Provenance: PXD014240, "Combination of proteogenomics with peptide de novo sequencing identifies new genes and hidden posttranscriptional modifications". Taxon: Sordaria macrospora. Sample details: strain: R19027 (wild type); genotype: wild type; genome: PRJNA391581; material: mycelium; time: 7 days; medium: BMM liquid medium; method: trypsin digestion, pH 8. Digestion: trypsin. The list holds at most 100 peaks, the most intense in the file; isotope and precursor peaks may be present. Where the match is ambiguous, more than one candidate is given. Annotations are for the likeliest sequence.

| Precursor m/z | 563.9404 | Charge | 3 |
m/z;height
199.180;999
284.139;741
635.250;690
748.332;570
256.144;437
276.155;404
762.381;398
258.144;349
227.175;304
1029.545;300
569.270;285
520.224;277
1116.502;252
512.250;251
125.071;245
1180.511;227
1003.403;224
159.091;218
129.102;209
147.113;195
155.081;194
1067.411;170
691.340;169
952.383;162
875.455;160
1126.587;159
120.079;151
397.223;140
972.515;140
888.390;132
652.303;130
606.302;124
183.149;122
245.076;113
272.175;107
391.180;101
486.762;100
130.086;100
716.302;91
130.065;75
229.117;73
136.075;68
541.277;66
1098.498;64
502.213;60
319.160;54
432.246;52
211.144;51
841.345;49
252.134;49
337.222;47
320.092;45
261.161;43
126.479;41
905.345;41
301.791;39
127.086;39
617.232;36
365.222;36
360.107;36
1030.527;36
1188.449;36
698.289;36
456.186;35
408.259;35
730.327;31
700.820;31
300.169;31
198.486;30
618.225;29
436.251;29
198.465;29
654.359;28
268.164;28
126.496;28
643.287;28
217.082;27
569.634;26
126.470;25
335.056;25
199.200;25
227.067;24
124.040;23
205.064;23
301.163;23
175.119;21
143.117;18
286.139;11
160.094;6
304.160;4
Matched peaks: 147.113: y1 +K; 276.155: y2 +E; 391.180: y3 +D; 520.224: y4 +E; 635.250: y5 +D; 748.332: y6 +L; 952.383: y8 +GM[+15.9949]; 1067.411: y9 +D; 1180.511: y10 +L; 227.175: b2 +LL; 129.102: y1-H2O; 130.086: y1-NH3; 258.144: y2-H2O; 502.213: y4-H2O; 617.232: y5-H2O; 618.225: y5-NH3; 730.327: y6-H2O; 888.390: y8-CH4SO; 1116.502: y10-CH4SO; 199.180: a2; 183.149: internal LP-CO; 205.064: internal GM[+15.9949]; 211.144: internal LP; 217.082: internal DE-CO; 227.067: internal DE-H2O; 229.117: internal LD; 245.076: internal DE; 256.144: internal PW-CO; 272.175: internal WL-CO; 284.139: internal PW; 286.139: internal LDG; 300.169: internal WL; 320.092: internal DGM[+15.9949]; 397.223: internal LPW; 512.250: internal PWLD; 569.270: internal PWLDG; 716.302: internal PWLDGM[+15.9949]; 159.091: immonium W; 160.094: immonium W iso1
ID: LLPWLDGM[+15.9949]LDEDEK, 99%
Formula: C75H116N16O26S
Calculated mass: 1688.7967 Da
Error: +1.6 ppm
Cleavages seen: 10 of 13
Protein's organism: Sordaria macrospora
Residues whose order the peaks leave open: P3-W4, G7-M8